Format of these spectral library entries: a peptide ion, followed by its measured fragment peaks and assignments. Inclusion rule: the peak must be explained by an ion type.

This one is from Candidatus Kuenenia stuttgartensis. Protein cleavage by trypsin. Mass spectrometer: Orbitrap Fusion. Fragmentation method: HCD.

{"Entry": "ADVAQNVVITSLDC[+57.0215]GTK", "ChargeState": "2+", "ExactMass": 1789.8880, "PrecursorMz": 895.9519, "moz": [286.141, 357.178, 465.214, 580.241, 582.254, 599.281, 681.321, 693.327, 698.349, 780.358, 881.407, 994.491, 1093.560, 1192.630, 1306.672], "relInt": [34, 17, 31, 16, 17, 13, 13, 10, 20, 27, 59, 68, 100, 23, 29], "ann": ["b3", "b4", "y4", "y5", "b6-NH3", "b6", "b7-NH3", "y6", "b7", "y7", "y8", "y9", "y10", "y11", "y12"]}
Reliability: 0.99

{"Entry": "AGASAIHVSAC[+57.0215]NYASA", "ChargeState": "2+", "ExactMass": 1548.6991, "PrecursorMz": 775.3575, "moz": [129.067, 133.044, 136.077, 159.077, 177.088, 200.104, 207.114, 230.115, 235.109, 248.126, 250.120, 269.126, 275.082, 278.115, 287.137, 340.163, 349.153, 358.174, 438.147, 471.258, 513.248, 570.270, 580.324, 608.319, 651.802, 652.303, 679.393, 707.387, 794.420, 847.446, 865.458, 1025.489, 1139.533, 1274.601, 1302.596, 1303.599], "relInt": [8, 9, 100, 32, 42, 10, 6, 11, 9, 10, 15, 11, 13, 10, 9, 9, 8, 13, 9, 7, 6, 25, 8, 28, 32, 34, 7, 43, 22, 17, 27, 32, 86, 8, 18, 19], "ann": ["b2", "C(cam) immonium", "Y immonium", "y2-H2O", "y2", "b3", "int(YA-CO)", "y3-H2O", "int(YA)", "y3", "int(NY-CO)", "b4-H2O", "int(C[+57.0215]N)", "int(NY)", "b4", "b5-H2O", "int(NYA)", "b5", "int(C[+57.0215]NY)", "b6", "b11++", "b12++", "a7", "b7", "b13++", "b13++ 13C", "a8", "b8", "b9", "b10-H2O", "b10", "b11", "b12", "a13", "b13", "b13 13C"]}
Reliability: 0.99

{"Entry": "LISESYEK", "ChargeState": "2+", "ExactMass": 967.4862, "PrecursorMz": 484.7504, "moz": [129.103, 130.087, 136.076, 147.114, 199.182, 227.176, 258.146, 276.157, 439.220, 526.253, 742.329, 855.414], "relInt": [30, 11, 17, 16, 73, 11, 8, 11, 8, 25, 100, 17], "ann": ["y1-H2O", "y1-NH3", "Y immonium", "y1", "a2", "b2", "y2-H2O", "y2", "y3", "y4", "y6", "y7"]}
Reliability: 0.99

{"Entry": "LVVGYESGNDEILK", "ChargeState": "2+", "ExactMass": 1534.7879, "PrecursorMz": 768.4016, "moz": [129.103, 130.087, 136.076, 147.114, 157.098, 171.150, 185.166, 193.098, 199.145, 213.161, 221.093, 256.167, 260.198, 265.120, 293.115, 312.230, 320.162, 341.256, 350.136, 369.251, 373.283, 449.205, 502.326, 575.277, 584.283, 617.354, 662.329, 731.397, 788.419, 875.451, 986.483, 1004.495, 1167.559, 1206.571, 1207.559, 1224.580, 1323.649], "relInt": [7, 3, 28, 9, 4, 3, 75, 7, 3, 83, 6, 3, 10, 5, 8, 6, 12, 3, 4, 8, 6, 6, 11, 4, 4, 6, 7, 5, 28, 76, 14, 57, 29, 5, 3, 100, 56], "ann": ["y1-H2O", "y1-NH3", "Y immonium", "y1", "int(VG)", "int(VV-CO)", "a2", "int(GY-CO)", "int(VV)", "b2", "int(GY)", "int(VVG)", "y2", "int(YE-CO)", "int(YE)", "b3", "int(VGY)", "a4", "int(GYE)", "b4", "y3", "int(VGYE)", "y4", "y10-H2O++", "y10++", "y5", "y12++", "y6", "y7", "y8", "y9-H2O", "y9", "y10", "y11-H2O", "y11-NH3", "y11", "y12"]}
Reliability: 0.99

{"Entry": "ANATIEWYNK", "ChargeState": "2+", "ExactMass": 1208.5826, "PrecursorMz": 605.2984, "moz": [129.103, 136.077, 147.114, 159.093, 169.062, 186.088, 257.126, 261.157, 340.163, 424.221, 504.243, 610.302, 739.345, 852.430, 953.478, 1024.515], "relInt": [96, 36, 24, 36, 30, 100, 27, 44, 21, 46, 15, 64, 73, 72, 64, 46], "ann": ["y1-H2O", "Y immonium", "y1", "W immonium", "b2-NH3", "b2", "b3", "y2", "b4-H2O", "y3", "y8-NH3++", "y4", "y5", "y6", "y7", "y8"]}
Reliability: 0.99